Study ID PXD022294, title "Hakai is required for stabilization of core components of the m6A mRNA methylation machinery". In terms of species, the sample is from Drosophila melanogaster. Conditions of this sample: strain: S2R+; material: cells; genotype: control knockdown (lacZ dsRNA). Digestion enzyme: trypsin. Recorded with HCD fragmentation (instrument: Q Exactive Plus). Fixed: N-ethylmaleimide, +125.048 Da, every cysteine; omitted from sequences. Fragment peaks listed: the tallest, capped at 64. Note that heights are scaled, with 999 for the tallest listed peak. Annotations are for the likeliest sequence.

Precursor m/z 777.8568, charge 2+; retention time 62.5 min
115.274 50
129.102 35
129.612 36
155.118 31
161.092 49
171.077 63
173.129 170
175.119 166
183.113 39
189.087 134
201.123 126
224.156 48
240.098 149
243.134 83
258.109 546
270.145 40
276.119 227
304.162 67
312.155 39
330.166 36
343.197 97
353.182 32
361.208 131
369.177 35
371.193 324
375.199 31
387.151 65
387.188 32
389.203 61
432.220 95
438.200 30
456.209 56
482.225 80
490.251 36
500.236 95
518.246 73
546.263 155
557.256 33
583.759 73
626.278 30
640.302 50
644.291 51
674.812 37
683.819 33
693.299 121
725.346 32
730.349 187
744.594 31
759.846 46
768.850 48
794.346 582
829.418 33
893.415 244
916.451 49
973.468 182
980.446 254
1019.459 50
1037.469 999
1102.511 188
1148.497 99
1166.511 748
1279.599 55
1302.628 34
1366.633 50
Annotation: 175.119 y(1) +R | 304.162 y(2) +E | 375.199 y(3) +A | 432.220 y(4) +G | 546.263 y(5) +N | 693.299 y(6) +M[+15.9949] | 794.346 y(7) +T | 893.415 y(8) +V | 980.446 y(9) +S | 1037.469 y(10) +G | 1166.511 y(11) +E | 583.759 y(11) 2+ | 1279.599 y(12) +I | 640.302 y(12) 2+ | 1366.633 y(13) +S | 683.819 y(13) 2+ | 189.087 b(2) +TS | 276.119 b(3) +S | 389.203 b(4) +I | 518.246 b(5) +E | 730.349 y(7)-CH4SO | 829.418 y(8)-CH4SO | 916.451 y(9)-CH4SO | 973.468 y(10)-CH4SO | 1019.459 y(10)-H2O | 1102.511 y(11)-CH4SO | 1148.497 y(11)-H2O | 1302.628 y(13)-CH4SO | 674.812 y(13)-H2O 2+ | 171.077 b(2)-H2O | 258.109 b(3)-H2O | 371.193 b(4)-H2O | 500.236 b(5)-H2O | 557.256 b(6)-H2O | 644.291 b(7)-H2O | 161.092 a(2) | 361.208 a(4) | 490.251 a(5) | 768.850 precursor-H2O 2+ | 173.129 internal SI-CO | 183.113 internal SI-H2O | 201.123 internal SI | 243.134 internal IE | 312.155 internal SIE-H2O | 330.166 internal SIE | 387.188 internal SIEG
Best candidate: TSSIEGSVTM[+15.9949]NGAER - 99%
Modified residues: oxidation on M10; Monoisotopic mass: 1553.6992 Da; Mass error: -0.1 ppm; Intensity explained: 88%; Bonds covered: 13 of 14; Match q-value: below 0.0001; Neutral mass: 1553.699 Da; Residues whose order the peaks leave open: T1-S2